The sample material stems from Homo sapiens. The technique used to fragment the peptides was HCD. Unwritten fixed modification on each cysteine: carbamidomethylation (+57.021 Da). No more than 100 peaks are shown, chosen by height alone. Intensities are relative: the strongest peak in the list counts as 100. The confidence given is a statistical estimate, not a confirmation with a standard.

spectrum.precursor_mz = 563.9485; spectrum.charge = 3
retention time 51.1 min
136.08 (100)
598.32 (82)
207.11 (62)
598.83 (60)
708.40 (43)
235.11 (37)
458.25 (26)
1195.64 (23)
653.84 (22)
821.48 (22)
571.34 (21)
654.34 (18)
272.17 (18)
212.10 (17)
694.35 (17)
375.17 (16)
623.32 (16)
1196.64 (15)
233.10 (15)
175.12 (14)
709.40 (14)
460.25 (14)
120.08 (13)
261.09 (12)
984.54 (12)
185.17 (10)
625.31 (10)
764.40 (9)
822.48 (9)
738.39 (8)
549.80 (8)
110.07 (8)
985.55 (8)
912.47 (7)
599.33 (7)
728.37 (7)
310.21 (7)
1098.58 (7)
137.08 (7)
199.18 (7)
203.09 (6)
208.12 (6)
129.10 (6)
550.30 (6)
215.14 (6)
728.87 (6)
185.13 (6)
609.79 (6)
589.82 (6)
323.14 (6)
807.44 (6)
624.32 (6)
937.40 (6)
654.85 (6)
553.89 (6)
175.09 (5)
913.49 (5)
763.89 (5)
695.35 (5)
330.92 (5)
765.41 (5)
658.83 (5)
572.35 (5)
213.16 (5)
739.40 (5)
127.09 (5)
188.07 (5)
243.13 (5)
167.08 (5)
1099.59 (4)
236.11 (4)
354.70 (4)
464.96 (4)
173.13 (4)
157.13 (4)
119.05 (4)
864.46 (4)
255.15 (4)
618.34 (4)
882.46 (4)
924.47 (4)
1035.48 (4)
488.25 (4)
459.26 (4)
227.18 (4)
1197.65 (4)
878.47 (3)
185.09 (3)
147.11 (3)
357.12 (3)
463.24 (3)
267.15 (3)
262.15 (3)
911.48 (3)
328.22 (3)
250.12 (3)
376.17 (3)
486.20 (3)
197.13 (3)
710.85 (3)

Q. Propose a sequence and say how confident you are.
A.
1. YAMEPNYLHIWPR, probability 99%

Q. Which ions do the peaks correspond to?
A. 136.08 [immonium Y] | 598.32 [y9 2+] | 207.11 [a2] | 598.83 [y9 2+ isotope] | 708.40 [y5] | 235.11 [b2] | 458.25 [y3] | 1195.64 [y9] | 653.84 [y10-H2O 2+] | 821.48 [y6] | 571.34 [y4] | 654.34 [y10-H2O 2+ isotope] | 272.17 [y2] | 212.10 [int. PN] | 375.17 [int. PNY] | 1196.64 [y9 isotope] | 233.10 [int. ME-CO] | 175.12 [y1] | 709.40 [y5 isotope] | 261.09 [int. ME] | 984.54 [y7] | 625.31 [int. PNYLH] | 822.48 [y6 isotope] | 738.39 [int. PNYLHI] | 549.80 [y8 2+] | 110.07 [immonium H] | 985.55 [y7 isotope] | 599.33 [y9 2+ 2nd isotope] | 728.37 [y11 2+] | 1098.58 [y8] | 137.08 [immonium Y isotope] | 203.09 [int. AM] | 208.12 [a2 isotope] | 550.30 [y8 2+ isotope] | 728.87 [y11 2+ isotope] | 589.82 [y9-NH3 2+] | 654.85 [y10-H2O 2+ 2nd isotope] | 175.09 [int. AM-CO] | 763.89 [y12 2+] | 739.40 [int. PNYLHI isotope] | 1099.59 [y8 isotope] | 236.11 [b2 isotope] | 354.70 [y5 2+] | 255.15 [y2-NH3] | 488.25 [int. PNYL] | 459.26 [y3 isotope] | 1197.65 [y9 2nd isotope] | 376.17 [int. PNY isotope]